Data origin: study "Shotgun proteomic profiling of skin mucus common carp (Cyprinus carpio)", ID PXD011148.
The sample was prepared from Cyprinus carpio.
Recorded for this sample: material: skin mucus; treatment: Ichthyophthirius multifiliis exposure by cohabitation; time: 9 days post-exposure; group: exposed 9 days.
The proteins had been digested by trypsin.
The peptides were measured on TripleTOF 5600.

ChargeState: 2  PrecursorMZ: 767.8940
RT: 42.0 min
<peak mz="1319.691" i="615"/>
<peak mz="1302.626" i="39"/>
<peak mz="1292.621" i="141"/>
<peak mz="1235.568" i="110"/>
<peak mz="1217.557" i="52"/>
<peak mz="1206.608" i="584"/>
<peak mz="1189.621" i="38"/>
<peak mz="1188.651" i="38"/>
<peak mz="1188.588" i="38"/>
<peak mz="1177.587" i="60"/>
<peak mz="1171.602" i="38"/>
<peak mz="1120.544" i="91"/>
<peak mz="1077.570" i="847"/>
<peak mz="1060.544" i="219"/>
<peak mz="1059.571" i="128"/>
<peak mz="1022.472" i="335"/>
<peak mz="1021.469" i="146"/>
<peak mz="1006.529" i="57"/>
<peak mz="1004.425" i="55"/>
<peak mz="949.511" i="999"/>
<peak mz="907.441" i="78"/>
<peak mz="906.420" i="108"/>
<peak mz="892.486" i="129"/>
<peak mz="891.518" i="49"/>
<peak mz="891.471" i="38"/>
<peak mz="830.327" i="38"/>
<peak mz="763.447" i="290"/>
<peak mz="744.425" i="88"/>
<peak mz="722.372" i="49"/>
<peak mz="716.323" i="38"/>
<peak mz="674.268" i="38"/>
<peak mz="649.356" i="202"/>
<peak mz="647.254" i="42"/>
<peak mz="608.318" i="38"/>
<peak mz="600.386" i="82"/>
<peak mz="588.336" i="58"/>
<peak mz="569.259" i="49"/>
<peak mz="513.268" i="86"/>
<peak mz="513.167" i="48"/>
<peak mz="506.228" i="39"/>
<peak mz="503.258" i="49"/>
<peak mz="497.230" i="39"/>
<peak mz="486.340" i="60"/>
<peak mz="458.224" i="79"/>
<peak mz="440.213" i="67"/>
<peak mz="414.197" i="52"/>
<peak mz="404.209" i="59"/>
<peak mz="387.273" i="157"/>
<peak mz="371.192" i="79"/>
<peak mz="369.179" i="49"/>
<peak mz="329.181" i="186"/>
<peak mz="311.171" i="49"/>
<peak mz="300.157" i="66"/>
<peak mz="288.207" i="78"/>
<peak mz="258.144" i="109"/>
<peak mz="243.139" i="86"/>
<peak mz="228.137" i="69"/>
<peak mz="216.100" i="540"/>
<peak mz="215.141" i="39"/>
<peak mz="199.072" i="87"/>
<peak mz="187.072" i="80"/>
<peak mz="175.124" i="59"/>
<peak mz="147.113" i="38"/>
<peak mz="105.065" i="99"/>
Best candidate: SQLEQGEYNVVLR, 99%
Chemical formula: C66H107N19O23 | Calculated mass: 1533.7787 Da | Precursor error: -3.4 ppm | Bonds covered: 10 of 12 | Precursor neutral mass: 1533.773 Da | Order taken from the database: S1-Q2, L12-R13
Fragment ions:
<peak mz="1319.691" i="615"/> "y11"
<peak mz="1302.626" i="39"/> "?"
<peak mz="1292.621" i="141"/> "?"
<peak mz="1235.568" i="110"/> "?"
<peak mz="1217.557" i="52"/> "?"
<peak mz="1206.608" i="584"/> "y10"
<peak mz="1189.621" i="38"/> "?"
<peak mz="1188.651" i="38"/> "?"
<peak mz="1188.588" i="38"/> "y10-H2O"
<peak mz="1177.587" i="60"/> "?"
<peak mz="1171.602" i="38"/> "?"
<peak mz="1120.544" i="91"/> "?"
<peak mz="1077.570" i="847"/> "y9"
<peak mz="1060.544" i="219"/> "y9-NH3"
<peak mz="1059.571" i="128"/> "y9-H2O"
<peak mz="1022.472" i="335"/> "?"
<peak mz="1021.469" i="146"/> "?"
<peak mz="1006.529" i="57"/> "?"
<peak mz="1004.425" i="55"/> "?"
<peak mz="949.511" i="999"/> "y8"
<peak mz="907.441" i="78"/> "?"
<peak mz="906.420" i="108"/> "?"
<peak mz="892.486" i="129"/> "y7"
<peak mz="891.518" i="49"/> "?"
<peak mz="891.471" i="38"/> "?"
<peak mz="830.327" i="38"/> "?"
<peak mz="763.447" i="290"/> "y6"
<peak mz="744.425" i="88"/> "?"
<peak mz="722.372" i="49"/> "?"
<peak mz="716.323" i="38"/> "?"
<peak mz="674.268" i="38"/> "?"
<peak mz="649.356" i="202"/> "?"
<peak mz="647.254" i="42"/> "?"
<peak mz="608.318" i="38"/> "?"
<peak mz="600.386" i="82"/> "y5"
<peak mz="588.336" i="58"/> "?"
<peak mz="569.259" i="49"/> "b5-NH3"
<peak mz="513.268" i="86"/> "?"
<peak mz="513.167" i="48"/> "?"
<peak mz="506.228" i="39"/> "int. EYNV"
<peak mz="503.258" i="49"/> "?"
<peak mz="497.230" i="39"/> "?"
<peak mz="486.340" i="60"/> "y4"
<peak mz="458.224" i="79"/> "b4"
<peak mz="440.213" i="67"/> "b4-H2O"
<peak mz="414.197" i="52"/> "?"
<peak mz="404.209" i="59"/> "?"
<peak mz="387.273" i="157"/> "y3"
<peak mz="371.192" i="79"/> "int. QLE"
<peak mz="369.179" i="49"/> "?"
<peak mz="329.181" i="186"/> "b3"
<peak mz="311.171" i="49"/> "b3-H2O"
<peak mz="300.157" i="66"/> "?"
<peak mz="288.207" i="78"/> "y2"
<peak mz="258.144" i="109"/> "?"
<peak mz="243.139" i="86"/> "?"
<peak mz="228.137" i="69"/> "?"
<peak mz="216.100" i="540"/> "b2"
<peak mz="215.141" i="39"/> "?"
<peak mz="199.072" i="87"/> "b2-NH3"
<peak mz="187.072" i="80"/> "int. GE"
<peak mz="175.124" i="59"/> "?"
<peak mz="147.113" i="38"/> "?"
<peak mz="105.065" i="99"/> "?"